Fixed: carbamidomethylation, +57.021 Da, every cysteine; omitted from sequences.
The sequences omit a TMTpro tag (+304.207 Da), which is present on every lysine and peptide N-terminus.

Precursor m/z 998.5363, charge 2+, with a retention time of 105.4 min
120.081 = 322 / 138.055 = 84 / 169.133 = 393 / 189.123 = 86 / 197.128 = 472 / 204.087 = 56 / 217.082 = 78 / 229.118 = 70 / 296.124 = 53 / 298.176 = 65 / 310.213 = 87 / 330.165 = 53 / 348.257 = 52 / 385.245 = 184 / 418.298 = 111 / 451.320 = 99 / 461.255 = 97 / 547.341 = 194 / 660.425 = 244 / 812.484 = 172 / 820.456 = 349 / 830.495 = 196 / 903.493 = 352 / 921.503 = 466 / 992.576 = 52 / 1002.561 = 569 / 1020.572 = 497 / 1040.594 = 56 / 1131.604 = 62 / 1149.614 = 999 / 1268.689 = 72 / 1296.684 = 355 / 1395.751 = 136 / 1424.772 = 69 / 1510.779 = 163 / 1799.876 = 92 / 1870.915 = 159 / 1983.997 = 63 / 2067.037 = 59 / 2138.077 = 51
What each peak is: 189.123 y(2)+ +IG, 385.245 y(4)+ +PV, 418.298 b(1)+ +L, 547.341 b(2)+ +E, 660.425 b(3)+ +L, 820.456 b(4)+ +C, 921.503 b(5)+ +T, 1020.572 b(6)+ +V, 1149.614 b(7)+ +E, 1296.684 b(8)+ +F, 1395.751 b(9)+ +V, 1510.779 b(10)+ +D, 903.493 b(5)-H2O+, 1002.561 b(6)-H2O+, 1131.604 b(7)-H2O+, 992.576 a(6)+, 1268.689 a(8)+, 169.133 int PV-CO, 197.128 int PV, 217.082 int DT, 229.118 int VE, 298.176 int TPV, 310.213 int PVI, 330.165 int TVE, 120.081 imm(F)
Proposed peptide: LELCTVEFVDTPVIG [near certain, 99%]
Modifications: only the fixed ones
Elemental formula: C84[13C]7H147N17[15N]2O28S
Theoretical neutral mass: 1995.0559 Da
Mass error: +1.1 ppm
Backbone bonds with an ion: 12 of 14
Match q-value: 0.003
Taxon: Rattus norvegicus
Precursor neutral mass: 1995.058 Da
Cleavage: one end was not made by the enzyme
Residues whose order the peaks leave open: P12-V13, I14-G15

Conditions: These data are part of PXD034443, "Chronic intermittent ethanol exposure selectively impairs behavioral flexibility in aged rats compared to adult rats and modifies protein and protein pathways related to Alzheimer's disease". Species sampled: Rattus norvegicus. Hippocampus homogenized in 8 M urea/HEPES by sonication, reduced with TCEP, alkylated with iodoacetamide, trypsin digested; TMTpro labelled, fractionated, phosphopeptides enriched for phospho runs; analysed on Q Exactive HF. Cleavage enzyme: trypsin. Source instrument: Q Exactive HF.